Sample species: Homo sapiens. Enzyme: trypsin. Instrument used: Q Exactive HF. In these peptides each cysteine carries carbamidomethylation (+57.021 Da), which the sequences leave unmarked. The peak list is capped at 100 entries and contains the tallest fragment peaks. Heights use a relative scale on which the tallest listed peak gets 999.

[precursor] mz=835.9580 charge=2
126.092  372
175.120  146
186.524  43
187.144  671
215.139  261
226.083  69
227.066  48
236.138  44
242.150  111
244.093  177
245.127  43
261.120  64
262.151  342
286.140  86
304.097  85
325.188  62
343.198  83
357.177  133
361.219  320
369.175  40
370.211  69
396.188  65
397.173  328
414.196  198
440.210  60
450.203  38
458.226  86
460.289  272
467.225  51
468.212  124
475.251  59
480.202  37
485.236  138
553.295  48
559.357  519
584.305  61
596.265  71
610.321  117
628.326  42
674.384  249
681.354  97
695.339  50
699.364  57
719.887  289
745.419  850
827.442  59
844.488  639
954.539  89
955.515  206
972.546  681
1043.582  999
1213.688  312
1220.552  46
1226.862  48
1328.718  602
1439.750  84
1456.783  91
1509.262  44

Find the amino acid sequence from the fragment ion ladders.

Precursor m/z 835.9580, charge 2+, neutral mass 1669.901 Da.

y series, read from the C-terminus, starting from water plus a proton (19.018):
y1 175.120: +156.102 = R
y2 262.151: +87.031 = S
y3 361.219: +99.068 = V
y4 460.289: +99.070 = V
y5 559.357: +99.068 = V
y6 674.384: +115.027 = D
y7 745.419: +71.035 = A
y8 844.488: +99.069 = V
y9 972.546: +128.058 = Q
y10 1043.582: +71.036 = A
y ion 1213.688: +170.106 = a gap (could be A + V, or G + L/I, in either order)
y ion 1328.718: +115.030 = D
y ion 1456.783: +128.065 = Q
Spacing between the final y ion and MH+: 214.13 = a gap (could be L/I + T, in either order)

Reading from the N-terminal end, the b series starts at a proton (1.007):
b2 215.139: +214.132 = a gap (could be L/I + T, in either order)
b3 343.198: +128.059 = Q
b4 458.226: +115.028 = D
b ion 628.326: +170.100 = a gap (could be A + V, or G + L/I, in either order)
b ion 699.364: +71.038 = A

What the steps support is [214.132]QD[170.100]AQVADVVVSR; they leave the rest open.

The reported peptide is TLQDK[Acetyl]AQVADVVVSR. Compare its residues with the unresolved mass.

- TL: calculated 214.132, observed 214.132
- K[Acetyl]: calculated 170.106, observed 170.100
Whole peptide: calculated 1669.900 Da, measured 1669.901.

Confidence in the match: high
Fragment assignments:
y10	1043.582
y7	745.419
y9	972.546
a2	187.144
y8	844.488
y12	1328.718
y5	559.357
imm K(ac)-NH3	126.092
y2	262.151
y3	361.219
y11	1213.688
y13-H2O^2	719.887
y4	460.289
b2	215.139
y6	674.384
y9-NH3	955.515
internal QDK[Acetyl]	414.196
internal QD	244.093
y1	175.120
internal QDK[Acetyl]A	485.236
internal LQD	357.177
b5-H2O	610.321
internal LQ	242.150
b6-H2O	681.354
y13	1456.783
y9-H2O	954.539
b4	458.226
internal DK[Acetyl]	286.140
y13-NH3	1439.750
b3	343.198
internal K[Acetyl]AQ	370.211
b3-H2O	325.188
b4-H2O	440.210
b6	699.364
y2-NH3	245.127
b5	628.326